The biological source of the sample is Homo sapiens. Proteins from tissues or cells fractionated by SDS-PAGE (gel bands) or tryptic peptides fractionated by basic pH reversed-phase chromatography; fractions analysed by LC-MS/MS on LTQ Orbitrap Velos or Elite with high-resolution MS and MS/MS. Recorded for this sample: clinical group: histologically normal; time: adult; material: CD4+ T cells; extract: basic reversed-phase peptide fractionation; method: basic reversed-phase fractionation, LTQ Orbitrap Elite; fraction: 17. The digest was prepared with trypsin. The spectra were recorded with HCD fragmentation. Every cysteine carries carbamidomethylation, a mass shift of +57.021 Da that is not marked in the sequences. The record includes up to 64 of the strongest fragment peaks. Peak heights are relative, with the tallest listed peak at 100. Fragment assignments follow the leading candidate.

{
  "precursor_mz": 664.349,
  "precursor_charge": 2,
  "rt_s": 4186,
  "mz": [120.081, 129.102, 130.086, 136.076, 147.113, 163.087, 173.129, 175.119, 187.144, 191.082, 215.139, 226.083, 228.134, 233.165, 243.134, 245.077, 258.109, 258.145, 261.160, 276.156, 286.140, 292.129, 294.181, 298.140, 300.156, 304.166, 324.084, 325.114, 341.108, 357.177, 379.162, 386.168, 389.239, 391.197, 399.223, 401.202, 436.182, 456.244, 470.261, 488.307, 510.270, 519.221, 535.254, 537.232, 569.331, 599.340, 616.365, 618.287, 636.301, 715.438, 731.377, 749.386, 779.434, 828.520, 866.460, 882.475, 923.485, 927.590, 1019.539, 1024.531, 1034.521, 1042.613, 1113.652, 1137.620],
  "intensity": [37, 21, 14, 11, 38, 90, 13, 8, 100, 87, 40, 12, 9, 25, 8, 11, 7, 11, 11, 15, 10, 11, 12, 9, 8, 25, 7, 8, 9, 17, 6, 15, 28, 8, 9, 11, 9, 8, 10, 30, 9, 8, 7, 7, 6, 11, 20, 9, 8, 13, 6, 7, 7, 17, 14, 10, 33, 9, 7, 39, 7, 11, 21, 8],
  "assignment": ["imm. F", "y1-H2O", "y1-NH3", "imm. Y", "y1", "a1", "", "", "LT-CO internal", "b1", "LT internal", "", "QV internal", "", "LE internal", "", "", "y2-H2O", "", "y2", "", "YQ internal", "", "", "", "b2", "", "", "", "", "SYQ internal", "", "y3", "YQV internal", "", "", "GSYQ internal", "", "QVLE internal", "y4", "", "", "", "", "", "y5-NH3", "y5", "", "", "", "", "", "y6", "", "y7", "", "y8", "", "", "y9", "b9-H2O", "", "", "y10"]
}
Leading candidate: (+43.01)-FLTGSYQVLEK
Probability: 0.99
Other contenders: none in contention
Mods: carbamylation on the N-terminus | Matched intensity: 67% | Cleavages seen: 10 of 10 | Source protein: Arf-GAP with GTPase, ANK repeat and PH domain-containing protein 2 (AGAP2, Q99490) | Position in protein: 426-436 | Species: Homo sapiens | Neutral mass: 1326.683 Da | Residues the ladder does not order: none